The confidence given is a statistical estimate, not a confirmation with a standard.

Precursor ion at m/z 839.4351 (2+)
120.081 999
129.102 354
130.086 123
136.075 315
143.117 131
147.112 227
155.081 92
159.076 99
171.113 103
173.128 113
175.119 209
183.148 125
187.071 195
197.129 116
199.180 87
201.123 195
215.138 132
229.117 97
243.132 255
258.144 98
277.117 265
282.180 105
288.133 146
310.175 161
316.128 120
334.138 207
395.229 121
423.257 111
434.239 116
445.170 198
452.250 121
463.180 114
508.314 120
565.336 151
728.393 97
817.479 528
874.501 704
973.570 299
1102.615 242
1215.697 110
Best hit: EGFELEVGPPTVIYK, 90%
Modified residues: none | Chemical formula: C79H120N16O24 | Share of listed intensity explained: 80% | Backbone bonds with an ion: 10 of 14 | Neutral mass: 1676.856 Da | Order not shown by the fragments: E1-G2, P9-V12
Peak labels: 120.08 immonium F | 129.10 y1-H2O+ | 130.09 y1-NH3+ | 136.08 immonium Y | 147.11 y1+ | 155.08 internal GP | 159.08 a2+ | 173.13 internal TV-CO | 187.07 b2+ | 201.12 internal TV | 215.14 internal EL-CO | 229.12 internal EV | 243.13 internal EL | 277.12 internal FE | 310.18 y2+ | 316.13 b3-H2O+ | 334.14 b3+ | 395.23 internal PPTV | 423.26 y3+ | 445.17 b4-H2O+ | 463.18 b4+ | 508.31 internal PPTVI | 817.48 y7+ | 874.50 y8+ | 973.57 y9+ | 1102.62 y10+ | 1215.70 y11+

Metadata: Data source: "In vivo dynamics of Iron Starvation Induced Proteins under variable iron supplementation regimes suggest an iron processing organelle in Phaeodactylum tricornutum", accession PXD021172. The biological material was derived from Phaeodactylum tricornutum. Enzymatic digestion was performed using trypsin. The instrument used was Q Exactive Plus.